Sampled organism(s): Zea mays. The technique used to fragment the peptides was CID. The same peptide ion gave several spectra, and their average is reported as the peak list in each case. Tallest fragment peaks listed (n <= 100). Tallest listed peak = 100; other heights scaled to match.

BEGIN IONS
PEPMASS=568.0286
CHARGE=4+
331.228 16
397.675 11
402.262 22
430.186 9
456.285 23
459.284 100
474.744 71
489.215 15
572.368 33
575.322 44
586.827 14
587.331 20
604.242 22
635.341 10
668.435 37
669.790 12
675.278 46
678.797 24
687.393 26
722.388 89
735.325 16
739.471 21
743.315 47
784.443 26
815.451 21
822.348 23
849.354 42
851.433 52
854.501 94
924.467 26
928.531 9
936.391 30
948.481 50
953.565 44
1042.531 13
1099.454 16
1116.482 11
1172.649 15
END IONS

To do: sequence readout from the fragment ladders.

The precursor appears at m/z 568.0286 with charge 4+; its neutral mass is 2268.085 Da.

Starting from water plus a proton (19.018), the y series reads from the C-terminus:
y ion 331.228: +312.210 = possibly R + R
y ion 402.262: +71.034 = A
y ion 459.284: +57.022 = G
y ion 572.368: +113.084 = L/I
y ion 687.393: +115.025 = D
y ion 784.443: +97.050 = P
y ion 1042.531: +258.088 = possibly E + E
Subtract the last y ion from the whole peptide (MH+): 1226.56 = an open gap

The b ions, taken from the N-terminus, build up from a proton (1.007):
b ion 489.215: +488.208 = an open gap
b ion 604.242: +115.027 = D
b ion 675.278: +71.036 = A
b ion 822.348: +147.070 = F
b ion 936.391: +114.043 = N
b ion 1099.454: +163.063 = Y

Across the two ladders, b 1099.454 to the complement of y 1042.531: 128.11 = K

These steps get as far as {488.208}DAFNYK{258.088}PDLGA{312.210}, leaving the gaps open. Any L could be I.

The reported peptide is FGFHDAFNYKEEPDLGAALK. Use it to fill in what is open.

FGFH weighs 488.217, for the gap of 488.208.
EE weighs 258.085, for the gap of 258.088.
ALK weighs 312.216, for the gap of 312.210.
The peptide's calculated mass is 2268.085 Da.

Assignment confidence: 0.99
Peak identities: 331.228: y3, 402.262: y4, 459.284: y5, 489.215: b4, 572.368: y6, 604.242: b5, 669.790: b11-H2O++, 675.278: b6, 678.797: b11++, 687.393: y7, 743.315: b12++, 784.443: y8, 822.348: b7, 849.354: b14++, 936.391: b8, 1042.531: y10, 1099.454: b9